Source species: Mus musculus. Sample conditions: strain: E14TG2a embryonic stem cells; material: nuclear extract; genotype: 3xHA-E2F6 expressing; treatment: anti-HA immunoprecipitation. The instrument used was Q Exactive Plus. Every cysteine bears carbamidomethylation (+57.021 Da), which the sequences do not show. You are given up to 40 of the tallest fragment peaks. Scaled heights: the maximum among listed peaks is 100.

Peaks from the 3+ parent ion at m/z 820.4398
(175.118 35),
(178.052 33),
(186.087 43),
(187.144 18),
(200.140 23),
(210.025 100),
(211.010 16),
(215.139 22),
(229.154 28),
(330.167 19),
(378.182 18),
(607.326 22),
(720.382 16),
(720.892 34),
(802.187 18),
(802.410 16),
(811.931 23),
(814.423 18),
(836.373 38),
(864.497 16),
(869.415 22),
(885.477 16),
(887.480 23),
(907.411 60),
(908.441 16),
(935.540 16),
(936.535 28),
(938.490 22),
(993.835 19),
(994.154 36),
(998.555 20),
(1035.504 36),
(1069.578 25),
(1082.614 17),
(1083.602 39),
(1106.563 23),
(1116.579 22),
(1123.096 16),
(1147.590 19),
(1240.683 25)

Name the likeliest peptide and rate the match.
LTDLDKAQLLEIAKANAAAMCAK
Estimated confidence: 99%

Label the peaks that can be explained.
a2 (187.144), y2-H2O (200.140), b2 (215.139), b3 (330.167), y3 (378.182), precursor-H2O³⁺ (814.423), y8 (836.373), b8 (885.477), y17²⁺ (887.480), y9 (907.411), b9 (998.555), y10 (1035.504), y11 (1106.563), y21²⁺ (1123.096), b11 (1240.683)

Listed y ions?
y3, y8, y9, y10, y11, y17 and y21.